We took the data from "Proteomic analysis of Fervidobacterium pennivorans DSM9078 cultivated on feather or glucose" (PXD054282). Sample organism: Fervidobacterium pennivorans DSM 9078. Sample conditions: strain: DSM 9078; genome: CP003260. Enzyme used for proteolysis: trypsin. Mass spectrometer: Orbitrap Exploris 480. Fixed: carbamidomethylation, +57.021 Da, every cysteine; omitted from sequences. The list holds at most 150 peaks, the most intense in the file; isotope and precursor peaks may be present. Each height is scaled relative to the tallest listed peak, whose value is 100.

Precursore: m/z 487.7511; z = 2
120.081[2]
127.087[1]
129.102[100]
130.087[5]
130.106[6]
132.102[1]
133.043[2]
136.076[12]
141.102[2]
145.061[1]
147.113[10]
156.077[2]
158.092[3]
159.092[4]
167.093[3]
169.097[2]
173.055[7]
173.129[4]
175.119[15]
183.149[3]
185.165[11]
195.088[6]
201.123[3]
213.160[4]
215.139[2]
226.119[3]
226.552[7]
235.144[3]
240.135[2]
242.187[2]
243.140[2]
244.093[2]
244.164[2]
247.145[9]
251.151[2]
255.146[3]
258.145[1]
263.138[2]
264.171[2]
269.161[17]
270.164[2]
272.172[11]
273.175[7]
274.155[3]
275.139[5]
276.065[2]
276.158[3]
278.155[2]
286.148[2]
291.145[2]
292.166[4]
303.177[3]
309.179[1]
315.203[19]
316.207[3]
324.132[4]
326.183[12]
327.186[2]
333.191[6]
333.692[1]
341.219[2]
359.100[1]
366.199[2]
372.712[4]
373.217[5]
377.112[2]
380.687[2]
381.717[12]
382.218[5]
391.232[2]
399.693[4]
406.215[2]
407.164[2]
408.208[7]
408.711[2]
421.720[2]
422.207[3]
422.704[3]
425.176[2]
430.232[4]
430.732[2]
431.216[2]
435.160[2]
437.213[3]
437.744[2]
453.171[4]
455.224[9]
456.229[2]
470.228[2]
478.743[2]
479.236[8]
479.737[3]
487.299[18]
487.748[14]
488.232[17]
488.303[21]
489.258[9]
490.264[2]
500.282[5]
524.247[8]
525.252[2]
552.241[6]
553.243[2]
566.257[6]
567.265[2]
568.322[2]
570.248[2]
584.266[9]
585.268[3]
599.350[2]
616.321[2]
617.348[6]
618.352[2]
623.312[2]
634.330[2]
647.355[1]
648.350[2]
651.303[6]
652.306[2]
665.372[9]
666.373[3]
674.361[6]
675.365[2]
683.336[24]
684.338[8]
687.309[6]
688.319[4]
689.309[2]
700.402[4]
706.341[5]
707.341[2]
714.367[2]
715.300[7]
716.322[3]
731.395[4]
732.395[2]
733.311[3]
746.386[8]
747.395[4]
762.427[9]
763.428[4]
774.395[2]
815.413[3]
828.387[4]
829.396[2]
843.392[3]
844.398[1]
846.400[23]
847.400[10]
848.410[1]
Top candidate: KYVEEGHL
Assignment confidence: 99%
PTMs: none
Formula: C44H67N11O14
Monoisotopic mass: 973.4869 Da
Error: +0.8 ppm
Explained intensity: 28%
Cleavages seen: 7 of 7
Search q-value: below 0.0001
Source protein: Putative K(+)-stimulated pyrophosphate-energized sodium pump (hppA, H9UE74)
Species: Fervidobacterium pennivorans
Precursor neutral mass: 973.488 Da
Matched peaks: 132.102 is y1; 136.076 is imm. Y; 251.151 is y2-18; 264.171 is a2; 269.161 is y2; 270.164 is y2 M+1; 274.155 is b2-18; 275.139 is b2-17; 292.166 is b2; 324.132 is int EGH; 326.183 is y3; 327.186 is y3 M+1; 391.232 is b3; 422.207 is b7^2; 437.213 is y4-18; 453.171 is int EEGH; 455.224 is y4; 456.229 is y4 M+1; 478.743 is precursor-18^2; 479.236 is precursor-17^2; 479.737 is precursor-17^2 M+1; 487.748 is precursor^2; 566.257 is y5-18; 567.265 is y5-18 M+1; 584.266 is y5; 585.268 is y5 M+1; 683.336 is y6; 684.338 is y6 M+1; 689.309 is b6-17; 706.341 is b6; 707.341 is b6 M+1; 828.387 is y7-18; 829.396 is y7-18 M+1; 843.392 is b7; 844.398 is b7 M+1; 846.400 is y7; 847.400 is y7 M+1; 848.410 is y7 M+2